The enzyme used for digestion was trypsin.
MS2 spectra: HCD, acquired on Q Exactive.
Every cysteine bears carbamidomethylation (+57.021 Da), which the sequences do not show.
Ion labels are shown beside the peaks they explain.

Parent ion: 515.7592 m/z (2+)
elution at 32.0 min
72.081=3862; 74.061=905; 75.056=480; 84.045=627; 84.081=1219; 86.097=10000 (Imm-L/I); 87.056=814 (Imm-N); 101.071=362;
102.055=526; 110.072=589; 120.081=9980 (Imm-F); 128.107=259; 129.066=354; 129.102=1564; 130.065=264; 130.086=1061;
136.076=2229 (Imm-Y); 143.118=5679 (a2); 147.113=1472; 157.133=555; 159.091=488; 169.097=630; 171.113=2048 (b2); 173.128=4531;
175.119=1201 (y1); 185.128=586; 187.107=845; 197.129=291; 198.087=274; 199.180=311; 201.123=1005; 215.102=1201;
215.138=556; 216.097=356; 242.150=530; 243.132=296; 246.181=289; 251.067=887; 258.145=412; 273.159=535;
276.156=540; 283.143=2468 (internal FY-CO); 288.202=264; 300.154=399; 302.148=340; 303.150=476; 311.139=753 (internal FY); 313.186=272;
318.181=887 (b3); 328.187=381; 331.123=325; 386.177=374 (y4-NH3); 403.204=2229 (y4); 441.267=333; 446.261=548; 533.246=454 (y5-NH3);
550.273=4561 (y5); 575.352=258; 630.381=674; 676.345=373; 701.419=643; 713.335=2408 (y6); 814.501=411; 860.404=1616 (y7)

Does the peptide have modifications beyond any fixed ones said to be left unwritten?
No modifications to list.

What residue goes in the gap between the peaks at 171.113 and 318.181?
Gap: 147.068 | Match: phenylalanine (F) | Residue mass: 147.068

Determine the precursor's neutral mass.
By the relation M = (m/z − 1.00728) × 2, M is 1029.504 Da.

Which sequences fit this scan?
GIFYFGGNR, 0.98